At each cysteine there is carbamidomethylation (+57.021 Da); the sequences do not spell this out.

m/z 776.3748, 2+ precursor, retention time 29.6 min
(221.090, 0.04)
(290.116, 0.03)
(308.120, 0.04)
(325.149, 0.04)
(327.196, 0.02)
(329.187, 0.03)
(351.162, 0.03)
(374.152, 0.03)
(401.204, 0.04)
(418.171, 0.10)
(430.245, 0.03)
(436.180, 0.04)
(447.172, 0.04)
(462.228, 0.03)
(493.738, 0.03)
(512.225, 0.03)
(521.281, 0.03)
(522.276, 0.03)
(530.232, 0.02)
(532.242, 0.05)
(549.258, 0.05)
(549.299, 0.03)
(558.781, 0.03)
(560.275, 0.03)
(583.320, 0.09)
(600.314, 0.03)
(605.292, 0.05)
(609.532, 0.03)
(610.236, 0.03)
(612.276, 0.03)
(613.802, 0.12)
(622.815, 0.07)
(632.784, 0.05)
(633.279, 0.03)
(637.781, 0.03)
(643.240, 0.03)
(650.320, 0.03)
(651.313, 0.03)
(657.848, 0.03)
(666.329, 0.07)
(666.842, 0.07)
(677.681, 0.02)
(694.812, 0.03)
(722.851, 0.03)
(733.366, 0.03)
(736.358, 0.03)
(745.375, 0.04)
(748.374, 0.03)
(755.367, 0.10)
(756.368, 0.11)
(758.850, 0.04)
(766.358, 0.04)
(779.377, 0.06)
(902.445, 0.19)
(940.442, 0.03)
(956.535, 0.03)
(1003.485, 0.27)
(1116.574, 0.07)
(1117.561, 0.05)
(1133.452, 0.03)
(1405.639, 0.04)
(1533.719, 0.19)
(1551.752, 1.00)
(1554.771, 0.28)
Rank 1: GYSQLTFGDHDAIK, probability 0.99
Elemental formula: C69H102N18O23
Theoretical neutral mass: 1550.7365 Da
Precursor error: -0.9 ppm
Protein: Acetylornithine aminotransferase 2 (argD2, Q9A652)
Organism: Caulobacter vibrioides
Observed mass: 1550.735 Da
Specificity: one end was not made by the enzyme
Assignments:
221.090 b2
290.116 b3-H2O
308.120 b3
418.171 b4-H2O
436.180 b4
493.738 y9-NH3²⁺
532.242 b5-NH3
549.258 b5
558.781 y10²⁺
583.320 y5
613.802 y11-H2O²⁺
622.815 y11²⁺
633.279 b6-NH3
637.781 b12-H2O²⁺
650.320 b6
666.329 y12²⁺
694.812 b13-NH3²⁺
755.367 y7
779.377 b7-H2O
902.445 y8
1003.485 y9
1116.574 y10
1405.639 b13

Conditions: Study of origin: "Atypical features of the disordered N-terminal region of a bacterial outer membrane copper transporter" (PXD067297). Species sampled: Caulobacter vibrioides NA1000. Caulobacter vibrioides strains with mutated or truncated PcoB (outer membrane copper transporter) and PcoA were compared by proteomics of periplasmic/outer membrane fractions. The study asks how the PcoB N-terminal domain affects PcoA and PcoB abundance and stability. Sample conditions: strain: NA1000; medium: PYE. The proteins had been digested by trypsin. Instrument = timsTOF Pro.